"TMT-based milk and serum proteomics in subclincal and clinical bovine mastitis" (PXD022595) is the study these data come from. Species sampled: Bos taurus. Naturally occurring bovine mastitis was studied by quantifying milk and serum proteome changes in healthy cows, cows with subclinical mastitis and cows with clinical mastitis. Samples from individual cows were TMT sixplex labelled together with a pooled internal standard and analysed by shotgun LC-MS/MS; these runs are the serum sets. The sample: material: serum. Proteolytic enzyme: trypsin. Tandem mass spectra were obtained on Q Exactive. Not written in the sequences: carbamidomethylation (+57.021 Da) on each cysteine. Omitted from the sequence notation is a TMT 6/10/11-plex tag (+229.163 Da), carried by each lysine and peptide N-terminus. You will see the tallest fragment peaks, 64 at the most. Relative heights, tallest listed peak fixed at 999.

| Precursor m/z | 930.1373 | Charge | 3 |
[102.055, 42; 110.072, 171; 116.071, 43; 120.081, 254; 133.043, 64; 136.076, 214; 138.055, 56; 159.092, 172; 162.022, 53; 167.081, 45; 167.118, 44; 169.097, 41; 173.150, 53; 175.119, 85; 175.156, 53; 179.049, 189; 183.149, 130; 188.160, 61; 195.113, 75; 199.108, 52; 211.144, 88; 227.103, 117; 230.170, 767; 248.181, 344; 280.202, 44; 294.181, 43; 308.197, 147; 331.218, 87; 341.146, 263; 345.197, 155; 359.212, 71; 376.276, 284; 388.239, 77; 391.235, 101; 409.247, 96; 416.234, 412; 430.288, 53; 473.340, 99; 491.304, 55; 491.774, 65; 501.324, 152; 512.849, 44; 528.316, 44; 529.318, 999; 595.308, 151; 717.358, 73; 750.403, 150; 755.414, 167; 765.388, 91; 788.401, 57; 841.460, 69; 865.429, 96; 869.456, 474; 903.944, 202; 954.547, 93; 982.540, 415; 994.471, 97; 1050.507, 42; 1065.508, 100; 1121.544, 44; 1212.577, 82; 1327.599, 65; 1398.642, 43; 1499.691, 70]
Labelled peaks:
179.049 → y(1) +C
750.403 → y(4) +KDV
865.429 → y(5) +D
994.471 → y(6) +E
1065.508 → y(7) +A
1212.577 → y(8) +F
1327.599 → y(9) +D
1398.642 → y(10) +A
1499.691 → y(11) +T
903.944 → y(14) 2+ +PPL
345.197 → b(1) +D
416.234 → b(2) +A
529.318 → b(3) +I
755.414 → b(5) +PE
869.456 → b(6) +N
982.540 → b(7) +L
1121.544 → y(18)-H2O 2+
388.239 → a(2)
501.324 → a(3)
841.460 → a(6)
954.547 → a(7)
167.118 → internal PP-CO
183.149 → internal IP-CO
195.113 → internal PP
199.108 → internal PE-CO
211.144 → internal IP
227.103 → internal PE
308.197 → internal LPP
341.146 → internal PEN
409.247 → internal PPLT
595.308 → internal PPLTAD
717.358 → internal EDKD
102.055 → imm E
120.081 → imm F
133.043 → imm C(cam)
230.170 → whole tag
Peptide: DAIPENLPPLTADFAEDKDVC, very high
Mods: only the fixed ones
Calculated monoisotopic mass: 2787.4043 Da
Mass error: -5.1 ppm
Cleavages seen: 15 of 20
Specificity: one end was not made by the enzyme